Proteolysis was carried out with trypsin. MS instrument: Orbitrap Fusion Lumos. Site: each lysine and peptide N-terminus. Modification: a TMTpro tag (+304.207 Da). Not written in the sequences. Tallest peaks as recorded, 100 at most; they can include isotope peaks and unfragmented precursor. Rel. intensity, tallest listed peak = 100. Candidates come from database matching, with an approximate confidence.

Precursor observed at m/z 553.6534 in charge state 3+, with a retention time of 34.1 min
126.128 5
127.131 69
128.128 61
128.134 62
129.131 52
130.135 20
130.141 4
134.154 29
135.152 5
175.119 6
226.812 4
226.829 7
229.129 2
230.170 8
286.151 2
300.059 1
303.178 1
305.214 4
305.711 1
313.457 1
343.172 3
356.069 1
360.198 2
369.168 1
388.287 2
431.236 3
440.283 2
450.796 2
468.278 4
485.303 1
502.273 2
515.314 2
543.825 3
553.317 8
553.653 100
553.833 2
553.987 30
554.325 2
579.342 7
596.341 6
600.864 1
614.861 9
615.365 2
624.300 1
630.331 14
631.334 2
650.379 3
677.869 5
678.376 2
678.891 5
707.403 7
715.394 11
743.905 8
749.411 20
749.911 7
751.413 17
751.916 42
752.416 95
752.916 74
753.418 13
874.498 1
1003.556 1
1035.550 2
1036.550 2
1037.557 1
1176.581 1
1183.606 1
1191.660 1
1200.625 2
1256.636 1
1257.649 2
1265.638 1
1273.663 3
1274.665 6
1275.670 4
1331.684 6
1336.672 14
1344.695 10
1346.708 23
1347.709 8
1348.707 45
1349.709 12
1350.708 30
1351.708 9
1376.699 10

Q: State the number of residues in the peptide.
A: 11 residues in total.

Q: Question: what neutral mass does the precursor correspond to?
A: The calculation (m/z − 1.00728) × 3 returns 1657.938 Da.

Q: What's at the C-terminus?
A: Arginine, R.

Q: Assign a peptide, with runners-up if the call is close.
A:
- YKEGAAAGGAR | near certain

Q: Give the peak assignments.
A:
- 126.13: tag reporter
- 127.13: tag reporter
- 128.13: tag reporter
- 128.13: tag reporter
- 129.13: tag reporter
- 130.14: tag reporter
- 130.14: tag reporter
- 134.15: tag reporter
- 135.15: tag reporter
- 175.12: y1
- 229.13: y2-NH3
- 286.15: y3-NH3
- 303.18: y3
- 305.21: whole tag
- 343.17: y4-NH3
- 360.20: y4
- 431.24: y5
- 440.28: a1
- 450.80: b2^2+
- 468.28: b1
- 502.27: y6
- 515.31: b3^2+
- 543.83: b4^2+
- 553.65: p^3+
- 553.99: p^3+ isotope
- 554.33: p^3+ 2nd isotope
- 579.34: b5^2+
- 596.34: y10^2+
- 614.86: b6^2+
- 615.37: b6^2+ isotope
- 630.33: y8
- 631.33: y8 isotope
- 650.38: b7^2+
- 678.89: b8^2+
- 707.40: b9^2+

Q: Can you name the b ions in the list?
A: b1, b2, b3, b4, b5, b6, b7, b8 and b9.